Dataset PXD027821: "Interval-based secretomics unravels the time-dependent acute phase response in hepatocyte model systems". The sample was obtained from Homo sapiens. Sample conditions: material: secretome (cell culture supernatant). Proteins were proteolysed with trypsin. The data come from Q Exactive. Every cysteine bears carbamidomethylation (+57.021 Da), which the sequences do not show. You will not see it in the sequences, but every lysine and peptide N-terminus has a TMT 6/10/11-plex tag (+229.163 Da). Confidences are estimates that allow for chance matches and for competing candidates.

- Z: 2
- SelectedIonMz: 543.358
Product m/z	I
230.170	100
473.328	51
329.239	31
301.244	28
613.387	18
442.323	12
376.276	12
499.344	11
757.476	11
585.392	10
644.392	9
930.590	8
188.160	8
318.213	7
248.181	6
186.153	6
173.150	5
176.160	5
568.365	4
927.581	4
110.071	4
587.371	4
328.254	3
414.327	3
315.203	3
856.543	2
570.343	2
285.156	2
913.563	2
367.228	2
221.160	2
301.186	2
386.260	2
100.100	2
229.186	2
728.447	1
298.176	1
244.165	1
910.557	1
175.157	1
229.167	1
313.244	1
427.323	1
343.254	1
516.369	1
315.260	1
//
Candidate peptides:
- VGLGGPK - 0.45
- VGGLGPK - 0.30
The peaks leave doubt about the order of one residue pair.
Explained peaks under the best match:
230.17,tag ion
473.33,y2
329.24,b1
301.24,a1
613.39,b5
376.28,y1
499.34,b3
757.48,y6
585.39,a5
587.37,y4
570.34,y4-NH3
285.16,int GLGG
386.26,b2